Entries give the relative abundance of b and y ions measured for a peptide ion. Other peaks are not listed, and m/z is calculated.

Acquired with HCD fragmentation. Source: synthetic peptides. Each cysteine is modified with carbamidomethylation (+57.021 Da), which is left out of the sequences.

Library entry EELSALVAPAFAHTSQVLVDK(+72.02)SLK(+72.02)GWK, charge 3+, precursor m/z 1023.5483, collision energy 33
  mz 147.113 abund 24 [y1]
  mz 259.092 abund 89 [b2]
  mz 333.192 abund 18 [y2]
  mz 372.177 abund 28 [b3]
  mz 390.214 abund 64 [y3]
  mz 459.209 abund 3 [b4]
  mz 530.246 abund 25 [b5]
  mz 590.330 abund 45 [y4]
  mz 643.330 abund 18 [b6]
  mz 703.414 abund 17 [y5]
  mz 742.398 abund 8 [b7]
  mz 790.446 abund 30 [y6]
  mz 935.507 abund 22 [y15(2+)]
  mz 971.026 abund 10 [y16(2+)]
  mz 982.528 abund 4 [b19(2+)]
  mz 990.562 abund 49 [y7]
  mz 1044.560 abund 11 [y17(2+)]
  mz 1105.589 abund 59 [y8]
  mz 1128.594 abund 100 [b11]
  mz 1128.605 abund 100 [y19(2+)]
  mz 1164.123 abund 77 [y20(2+)]
  mz 1204.657 abund 54 [y9]
  mz 1213.658 abund 41 [y21(2+)]
  mz 1270.200 abund 33 [y22(2+)]
  mz 1305.718 abund 9 [y23(2+)]
  mz 1317.741 abund 45 [y10]
  mz 1340.216 abund 4 [b24(2+)]
  mz 1349.234 abund 17 [y24(2+)]
  mz 1416.810 abund 23 [y11]
  mz 1544.868 abund 10 [y12]
  mz 1631.900 abund 41 [y13]
  mz 1732.948 abund 38 [y14]
  mz 1870.007 abund 18 [y15]
  mz 1941.044 abund 5 [y16]

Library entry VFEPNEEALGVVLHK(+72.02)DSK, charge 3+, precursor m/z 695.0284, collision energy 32
  mz 147.113 abund 55 [y1]
  mz 234.145 abund 41 [y2]
  mz 247.144 abund 100 [b2]
  mz 343.677 abund 3 [y5(2+)]
  mz 349.172 abund 29 [y3]
  mz 376.187 abund 10 [b3]
  mz 400.219 abund 9 [y6(2+)]
  mz 449.753 abund 8 [y7(2+)]
  mz 499.287 abund 13 [y8(2+)]
  mz 527.798 abund 15 [y9(2+)]
  mz 549.288 abund 23 [y4]
  mz 584.340 abund 11 [y10(2+)]
  mz 619.859 abund 15 [y11(2+)]
  mz 686.347 abund 48 [y5]
  mz 716.325 abund 5 [b6]
  mz 748.901 abund 14 [y13(2+)]
  mz 799.431 abund 42 [y6]
  mz 805.923 abund 15 [y14(2+)]
  mz 854.449 abund 55 [y15(2+)]
  mz 898.499 abund 22 [y7]
  mz 918.971 abund 5 [y16(2+)]
  mz 992.505 abund 3 [y17(2+)]
  mz 997.568 abund 5 [y8]
  mz 1054.589 abund 40 [y9]
  mz 1167.673 abund 19 [y10]
  mz 1238.710 abund 30 [y11]
  mz 1367.753 abund 18 [y12]
  mz 1496.796 abund 5 [y13]

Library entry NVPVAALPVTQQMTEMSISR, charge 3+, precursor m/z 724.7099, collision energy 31
  mz 175.119 abund 82 [y1]
  mz 214.119 abund 89 [b2]
  mz 262.151 abund 39 [y2]
  mz 311.171 abund 5 [b3]
  mz 375.235 abund 64 [y3]
  mz 412.203 abund 23 [y7(2+)]
  mz 462.267 abund 54 [y4]
  mz 477.723 abund 14 [y8(2+)]
  mz 481.277 abund 5 [b5]
  mz 552.314 abund 19 [b6]
  mz 593.308 abund 70 [y5]
  mz 656.305 abund 33 [y11(2+)]
  mz 665.398 abund 48 [b7]
  mz 722.350 abund 100 [y6]
  mz 754.366 abund 16 [y13(2+)]
  mz 762.451 abund 4 [b8]
  mz 823.398 abund 97 [y7]
  mz 846.426 abund 11 [y15(2+)]
  mz 861.519 abund 6 [b9]
  mz 954.438 abund 54 [y8]
  mz 1082.497 abund 45 [y9]
  mz 1210.555 abund 16 [y10]
  mz 1311.603 abund 14 [y11]
  mz 1507.724 abund 58 [y13]

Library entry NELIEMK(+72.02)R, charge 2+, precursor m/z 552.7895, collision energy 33
  mz 175.119 abund 100 [y1]
  mz 244.093 abund 13 [b2]
  mz 357.177 abund 8 [b3]
  mz 375.235 abund 6 [y2]
  mz 506.276 abund 11 [y3]
  mz 635.318 abund 53 [y4]
  mz 748.402 abund 12 [y5]
  mz 990.529 abund 5 [y7]

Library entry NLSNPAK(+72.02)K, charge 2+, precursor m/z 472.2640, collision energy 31
  mz 147.113 abund 29 [y1]
  mz 228.134 abund 44 [b2]
  mz 258.163 abund 15 [y4(2+)]
  mz 315.166 abund 16 [b3]
  mz 347.229 abund 27 [y2]
  mz 399.211 abund 9 [b7(2+)]
  mz 415.243 abund 9 [y7(2+)]
  mz 418.266 abund 6 [y3]
  mz 515.319 abund 72 [y4]
  mz 526.262 abund 3 [b5]
  mz 597.299 abund 5 [b6]
  mz 629.362 abund 20 [y5]
  mz 716.394 abund 100 [y6]
  mz 797.415 abund 3 [b7]
  mz 829.478 abund 5 [y7]

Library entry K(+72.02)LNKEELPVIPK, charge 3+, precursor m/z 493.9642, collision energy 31
  mz 147.113 abund 59 [y1]
  mz 244.166 abund 100 [y2]
  mz 277.189 abund 55 [y5(2+)]
  mz 314.207 abund 15 [b2]
  mz 343.198 abund 7 [b5(2+)]
  mz 357.250 abund 17 [y3]
  mz 398.252 abund 1 [y7(2+)]
  mz 407.719 abund 22 [b6(2+)]
  mz 428.250 abund 20 [b3]
  mz 456.318 abund 10 [y4]
  mz 464.261 abund 9 [b7(2+)]
  mz 512.787 abund 2 [b8(2+)]
  mz 526.821 abund 2 [y9(2+)]
  mz 553.371 abund 58 [y5]
  mz 666.455 abund 1 [y6]
  mz 667.390 abund 6 [b11(2+)]
  mz 685.388 abund 10 [b5]
  mz 795.497 abund 1 [y7]
  mz 814.430 abund 45 [b6]
  mz 927.515 abund 18 [b7]

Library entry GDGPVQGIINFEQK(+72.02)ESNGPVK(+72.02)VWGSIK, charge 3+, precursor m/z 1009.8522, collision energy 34
  mz 147.113 abund 27 [y1]
  mz 173.056 abund 6 [b2]
  mz 230.077 abund 2 [b3]
  mz 260.197 abund 16 [y2]
  mz 327.130 abund 8 [b4]
  mz 347.229 abund 17 [y3]
  mz 404.250 abund 57 [y4]
  mz 426.198 abund 19 [b5]
  mz 543.321 abund 10 [y9(2+)]
  mz 554.257 abund 16 [b6]
  mz 571.832 abund 8 [y10(2+)]
  mz 590.330 abund 100 [y5]
  mz 611.278 abund 6 [b7]
  mz 689.398 abund 64 [y6]
  mz 724.362 abund 18 [b8]
  mz 837.446 abund 19 [b9]
  mz 889.514 abund 41 [y7]
  mz 951.489 abund 9 [b10]
  mz 971.961 abund 3 [b18(2+)]
  mz 988.583 abund 10 [y8]
  mz 1085.635 abund 32 [y9]
  mz 1098.558 abund 8 [b11]
  mz 1142.657 abund 47 [y10]
  mz 1219.614 abund 3 [b22(2+)]
  mz 1227.600 abund 7 [b12]
  mz 1256.700 abund 14 [y11]
  mz 1343.732 abund 30 [y12]
  mz 1355.659 abund 8 [b13]
  mz 1472.774 abund 18 [y13]
  mz 1672.891 abund 5 [y14]

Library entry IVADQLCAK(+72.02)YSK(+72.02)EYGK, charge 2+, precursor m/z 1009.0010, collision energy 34
  mz 147.113 abund 38 [y1]
  mz 204.134 abund 52 [y2]
  mz 213.160 abund 100 [b2]
  mz 284.197 abund 19 [b3]
  mz 367.198 abund 76 [y3]
  mz 399.224 abund 21 [b4]
  mz 496.240 abund 44 [y4]
  mz 527.282 abund 28 [b5]
  mz 640.366 abund 16 [b6]
  mz 696.356 abund 46 [y5]
  mz 783.388 abund 71 [y6]
  mz 946.452 abund 96 [y7]
  mz 1146.568 abund 51 [y8]
  mz 1217.605 abund 52 [y9]

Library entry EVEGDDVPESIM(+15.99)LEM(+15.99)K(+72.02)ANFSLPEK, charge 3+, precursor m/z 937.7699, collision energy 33
  mz 147.113 abund 17 [y1]
  mz 229.118 abund 17 [b2]
  mz 276.155 abund 9 [y2]
  mz 358.161 abund 6 [b3]
  mz 373.208 abund 100 [y3]
  mz 486.292 abund 11 [y4]
  mz 573.324 abund 9 [y5]
  mz 645.236 abund 12 [b6]
  mz 720.393 abund 7 [y6]
  mz 744.305 abund 13 [b7]
  mz 834.436 abund 11 [y7]
  mz 905.473 abund 17 [y8]
  mz 1105.589 abund 10 [y9]
  mz 1163.509 abund 4 [b20(2+)]
  mz 1252.624 abund 7 [y10]
  mz 1381.667 abund 7 [y11]
  mz 1641.786 abund 5 [y13]

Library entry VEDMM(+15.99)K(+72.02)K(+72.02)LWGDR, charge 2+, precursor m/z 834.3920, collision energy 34
  mz 175.119 abund 96 [y1]
  mz 229.118 abund 20 [b2]
  mz 290.146 abund 16 [y2]
  mz 344.145 abund 36 [b3]
  mz 347.167 abund 54 [y3]
  mz 533.247 abund 56 [y4]
  mz 597.303 abund 8 [y8(2+)]
  mz 646.331 abund 48 [y5]
  mz 720.336 abund 8 [y10(2+)]
  mz 846.447 abund 52 [y6]
  mz 1046.563 abund 100 [y7]
  mz 1193.598 abund 13 [y8]
  mz 1439.666 abund 16 [y10]

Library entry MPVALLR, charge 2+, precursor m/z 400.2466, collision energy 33
  mz 175.119 abund 54 [y1]
  mz 229.101 abund 5 [b2]
  mz 288.203 abund 93 [y2]
  mz 328.169 abund 8 [b3]
  mz 334.726 abund 23 [y6(2+)]
  mz 401.287 abund 10 [y3]
  mz 472.324 abund 100 [y4]
  mz 571.393 abund 77 [y5]
  mz 668.445 abund 81 [y6]